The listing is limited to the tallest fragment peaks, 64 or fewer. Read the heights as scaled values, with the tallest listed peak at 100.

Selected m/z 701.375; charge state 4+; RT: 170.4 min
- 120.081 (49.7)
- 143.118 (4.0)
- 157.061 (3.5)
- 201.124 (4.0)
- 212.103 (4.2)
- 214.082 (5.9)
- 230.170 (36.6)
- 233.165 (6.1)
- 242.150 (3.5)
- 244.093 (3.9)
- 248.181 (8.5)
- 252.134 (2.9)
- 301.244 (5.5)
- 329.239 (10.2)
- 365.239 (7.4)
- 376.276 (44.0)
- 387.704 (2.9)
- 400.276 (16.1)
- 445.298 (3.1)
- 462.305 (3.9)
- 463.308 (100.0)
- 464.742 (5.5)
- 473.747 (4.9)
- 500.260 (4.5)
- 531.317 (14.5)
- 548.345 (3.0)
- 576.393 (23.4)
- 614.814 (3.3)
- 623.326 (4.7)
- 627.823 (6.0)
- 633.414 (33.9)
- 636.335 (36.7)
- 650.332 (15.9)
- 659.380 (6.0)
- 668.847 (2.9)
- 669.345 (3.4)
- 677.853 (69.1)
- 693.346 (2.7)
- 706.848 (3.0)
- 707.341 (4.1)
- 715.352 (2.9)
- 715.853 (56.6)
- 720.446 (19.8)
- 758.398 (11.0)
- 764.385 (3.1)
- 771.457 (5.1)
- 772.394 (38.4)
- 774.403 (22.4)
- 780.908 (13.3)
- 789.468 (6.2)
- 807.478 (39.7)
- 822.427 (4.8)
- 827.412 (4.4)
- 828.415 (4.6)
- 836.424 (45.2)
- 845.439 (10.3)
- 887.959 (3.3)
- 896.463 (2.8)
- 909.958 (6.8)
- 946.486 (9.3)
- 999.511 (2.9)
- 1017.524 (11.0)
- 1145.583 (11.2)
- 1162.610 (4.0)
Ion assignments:
  376.28 y1+ +K(tmt)
  463.31 y2+ +S
  576.39 y3+ +L
  633.41 y4+ +G
  720.45 y5+ +S
  807.48 y6+ +S
  329.24 b1+ +(tmt)-V
  400.28 b2+ +A
  531.32 b3+ +M
  659.38 b4+ +Q
  774.40 b5+ +D
  845.44 b6+ +A
  946.49 b7+ +T
  1017.52 b8+ +A
  1145.58 b9+ +Q
  445.30 y2-H2O+
  789.47 y6-H2O+
  828.42 b6-NH3+
  999.51 b8-H2O+
  301.24 a1+
  201.12 internal-IS
  242.15 internal-LQ
  244.09 internal-QD
  120.08 immonium F
  230.17 whole tag
Interpretation: (tmt)-VAMQDATAQM(ox)AMLQFISSGLSK(tmt)
Certainty: toss-up, 45%
Other possibilities: (tmt)-VAMQDATAQMAM(ox)LQFISSGLSK(tmt) (toss-up, 40%)
The fragments leave the site open.
Protein match: Aconitate hydratase, mitochondrial (ACO2, Q99798)
Taxon: Homo sapiens
Observed mass: 2801.471 Da

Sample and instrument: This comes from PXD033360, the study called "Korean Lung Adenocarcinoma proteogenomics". Organism of origin: Homo sapiens. Sample details: material: lung tissue; clinical group: never-smoker lung adenocarcinoma without EGFR or ALK alteration; extract: tryptic peptides, high-pH reversed-phase fraction, global proteome; fraction: 1. Proteolysis: trypsin. Acquired on Q Exactive with HCD.